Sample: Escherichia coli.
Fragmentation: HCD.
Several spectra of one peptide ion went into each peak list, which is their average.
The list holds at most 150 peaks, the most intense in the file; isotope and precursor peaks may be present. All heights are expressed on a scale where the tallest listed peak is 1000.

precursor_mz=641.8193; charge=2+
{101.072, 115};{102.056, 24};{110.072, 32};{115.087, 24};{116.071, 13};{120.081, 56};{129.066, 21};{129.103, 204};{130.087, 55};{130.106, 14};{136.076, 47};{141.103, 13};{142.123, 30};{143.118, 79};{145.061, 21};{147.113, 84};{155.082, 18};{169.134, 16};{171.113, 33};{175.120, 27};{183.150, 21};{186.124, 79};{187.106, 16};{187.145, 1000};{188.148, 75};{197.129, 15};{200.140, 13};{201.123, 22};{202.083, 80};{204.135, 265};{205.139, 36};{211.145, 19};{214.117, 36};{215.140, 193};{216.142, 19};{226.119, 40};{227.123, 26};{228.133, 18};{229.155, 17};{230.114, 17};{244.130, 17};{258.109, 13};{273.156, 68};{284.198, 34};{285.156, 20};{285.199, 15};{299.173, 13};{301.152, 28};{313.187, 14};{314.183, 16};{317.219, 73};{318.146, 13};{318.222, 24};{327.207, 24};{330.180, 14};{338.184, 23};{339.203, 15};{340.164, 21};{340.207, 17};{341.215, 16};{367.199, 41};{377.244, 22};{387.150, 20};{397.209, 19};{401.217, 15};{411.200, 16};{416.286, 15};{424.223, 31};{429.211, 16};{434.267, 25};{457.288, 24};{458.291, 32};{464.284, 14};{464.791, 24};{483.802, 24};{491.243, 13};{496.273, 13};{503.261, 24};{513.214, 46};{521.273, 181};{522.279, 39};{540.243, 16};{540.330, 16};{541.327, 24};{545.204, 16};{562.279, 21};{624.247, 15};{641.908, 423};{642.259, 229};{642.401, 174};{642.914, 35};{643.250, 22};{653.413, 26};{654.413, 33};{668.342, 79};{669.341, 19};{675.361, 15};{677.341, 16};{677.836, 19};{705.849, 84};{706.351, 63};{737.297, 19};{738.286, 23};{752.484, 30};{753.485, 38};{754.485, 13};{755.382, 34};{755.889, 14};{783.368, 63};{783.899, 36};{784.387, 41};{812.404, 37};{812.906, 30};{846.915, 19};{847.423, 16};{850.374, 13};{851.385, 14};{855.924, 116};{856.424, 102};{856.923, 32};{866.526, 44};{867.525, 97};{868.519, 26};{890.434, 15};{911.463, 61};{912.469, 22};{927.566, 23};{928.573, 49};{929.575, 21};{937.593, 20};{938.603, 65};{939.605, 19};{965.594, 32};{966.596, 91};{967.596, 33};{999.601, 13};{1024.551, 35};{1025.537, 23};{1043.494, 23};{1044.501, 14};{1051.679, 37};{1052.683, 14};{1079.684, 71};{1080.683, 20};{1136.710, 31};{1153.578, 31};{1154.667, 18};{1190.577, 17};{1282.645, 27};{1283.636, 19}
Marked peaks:
147.113: y_1
204.135: y_2
367.199: y_3
424.223: y_4
521.273: y_5
668.342: y_6
783.368: y_7
911.463: y_8
1024.551: y_9
129.103: y_1-H2O
130.087: y_1-NH3
186.124: y_2-H2O
187.106: y_2-NH3
102.056: a_1
1282.645: prec
318.146: int PGY
120.081: imm(F)
136.076: imm(Y)
130.106: y_1-H2O 13C
205.139: y_2 13C
522.279: y_5 13C
669.341: y_6 13C
912.469: y_8 13C
1025.537: y_9 13C
1283.636: prec 13C
Sequence: EELKDFPGYGK (99%)
Calculated mass: 1281.6241 Da | Explained intensity: 22% | Bonds covered: 9 of 10 | Source protein: Dye-decolorizing peroxidase YfeX (yfeX, P76536) | Protein positions: 74-84 | Species: Escherichia coli